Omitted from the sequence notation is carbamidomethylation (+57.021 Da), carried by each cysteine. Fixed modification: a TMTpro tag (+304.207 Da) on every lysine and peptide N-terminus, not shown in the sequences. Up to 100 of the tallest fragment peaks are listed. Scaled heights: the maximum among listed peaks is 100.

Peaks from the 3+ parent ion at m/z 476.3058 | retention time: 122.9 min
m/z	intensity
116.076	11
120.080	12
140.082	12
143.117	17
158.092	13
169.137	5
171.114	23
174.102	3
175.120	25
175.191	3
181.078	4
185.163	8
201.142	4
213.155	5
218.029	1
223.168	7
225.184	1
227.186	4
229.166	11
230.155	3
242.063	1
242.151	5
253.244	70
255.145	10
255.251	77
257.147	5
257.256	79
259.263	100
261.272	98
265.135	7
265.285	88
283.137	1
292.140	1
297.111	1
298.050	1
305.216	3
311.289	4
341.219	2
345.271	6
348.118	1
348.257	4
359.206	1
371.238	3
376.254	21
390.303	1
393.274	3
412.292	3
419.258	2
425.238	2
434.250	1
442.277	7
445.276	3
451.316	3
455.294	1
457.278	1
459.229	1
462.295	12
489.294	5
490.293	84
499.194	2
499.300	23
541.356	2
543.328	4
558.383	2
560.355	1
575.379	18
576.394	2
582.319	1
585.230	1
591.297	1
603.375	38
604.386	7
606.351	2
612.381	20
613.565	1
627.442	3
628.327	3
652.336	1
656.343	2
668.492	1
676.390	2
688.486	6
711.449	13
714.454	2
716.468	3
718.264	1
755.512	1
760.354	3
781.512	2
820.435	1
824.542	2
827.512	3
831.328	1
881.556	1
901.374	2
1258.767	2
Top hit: ANLIVLGAVPR (prob. 99%)
Formula: C59[13C]7H116N16[15N]2O16
Calculated mass: 1425.8992 Da
Error: -2.6 ppm
Bond coverage: 9 of 10
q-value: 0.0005
Precursor neutral mass: 1425.896 Da
Order not shown by the fragments: V9-P10
Fragment annotation:
175.120 y1+
371.238 y3+
442.277 y4+
499.300 y5+
612.381 y6+
711.449 y7+
824.542 y8+
376.254 b1+
490.293 b2+
603.375 b3+
716.468 b4+
158.092 y1-NH3+
255.145 y2-NH3+
348.257 a1+
462.295 a2+
575.379 a3+
242.151 internal LGA
341.219 internal NLI
305.216 whole tag

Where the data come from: Taxon: Cricetulus griseus. Conditions of this sample: run type: fraction series; strain: CHO-K1 GS; material: cells; extract: tryptic peptides, high pH reversed-phase fraction; fraction: fraction 4. Proteolysis: trypsin. The instrument was timsTOF Pro.